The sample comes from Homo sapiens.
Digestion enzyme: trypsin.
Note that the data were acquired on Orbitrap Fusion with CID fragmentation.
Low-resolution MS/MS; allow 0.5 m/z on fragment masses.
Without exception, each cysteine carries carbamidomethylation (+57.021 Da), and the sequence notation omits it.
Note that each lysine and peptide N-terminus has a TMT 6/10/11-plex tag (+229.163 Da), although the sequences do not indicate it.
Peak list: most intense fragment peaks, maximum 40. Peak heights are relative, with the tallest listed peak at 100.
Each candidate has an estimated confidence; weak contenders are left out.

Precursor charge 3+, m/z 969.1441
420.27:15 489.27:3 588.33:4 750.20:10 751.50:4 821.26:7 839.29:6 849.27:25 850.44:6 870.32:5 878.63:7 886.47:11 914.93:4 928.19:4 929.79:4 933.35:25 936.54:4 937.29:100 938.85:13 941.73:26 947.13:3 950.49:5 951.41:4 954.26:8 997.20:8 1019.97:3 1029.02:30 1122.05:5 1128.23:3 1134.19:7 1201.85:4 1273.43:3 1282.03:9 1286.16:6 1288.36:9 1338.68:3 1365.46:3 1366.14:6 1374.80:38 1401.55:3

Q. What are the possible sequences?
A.
#1 LCCSVPTSPATTICSSDKFCR | secure, 99%

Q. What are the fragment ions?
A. 839.29 y4; 420.27 y4(2+); 954.26 y5; 1288.36 y8; 1401.55 y9; 886.47 y13(2+); 929.79 y14(2+); 1029.02 y16(2+); 1122.05 y18(2+); 1201.85 y19(2+); 1282.03 y20(2+); 750.20 b4; 849.27 b5; 933.35 b15(2+); 1286.16 b19(2+); 1366.14 b20(2+); 937.29 y5-NH3; 1019.97 y16-H2O(2+); 928.19 b6-H2O; 850.44 b5+i